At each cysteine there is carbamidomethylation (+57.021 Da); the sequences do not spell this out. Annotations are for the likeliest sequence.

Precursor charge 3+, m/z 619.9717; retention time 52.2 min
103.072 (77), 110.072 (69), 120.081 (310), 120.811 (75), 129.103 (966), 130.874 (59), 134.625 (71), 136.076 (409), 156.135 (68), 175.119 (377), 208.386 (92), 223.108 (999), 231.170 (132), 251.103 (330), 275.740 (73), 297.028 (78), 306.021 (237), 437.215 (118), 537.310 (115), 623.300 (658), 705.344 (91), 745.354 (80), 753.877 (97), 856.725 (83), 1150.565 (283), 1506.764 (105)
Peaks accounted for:
| m/z | ion |
|---|---|
| 175.12 | y1 +R |
| 437.22 | y3 +FD |
| 623.30 | y4 +W |
| 1150.57 | y10 |
| 705.34 | y12 2+ +MK |
| 1506.76 | y13 +P |
| 753.88 | y13 2+ |
| 251.10 | b2 +SY |
| 745.35 | y13-NH3 2+ |
| 223.11 | a2 |
| 120.08 | imm. F |
| 136.08 | imm. Y |
Top candidate: SYTPMKGGISNVWFDR
Confidence: 90%
Close rivals: -
Modified residues: none; Monoisotopic mass: 1856.8880 Da; Taxon: Homo sapiens; Measured neutral mass: 1856.893 Da

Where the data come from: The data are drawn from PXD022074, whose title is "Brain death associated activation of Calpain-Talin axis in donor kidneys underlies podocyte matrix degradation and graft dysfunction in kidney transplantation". organism=Homo sapiens. Conditions of this sample: run type: fraction series; material: kidney cortex biopsy, pooled; fraction: gel slice 19. The enzyme used for digestion was trypsin. The data come from Q Exactive HF.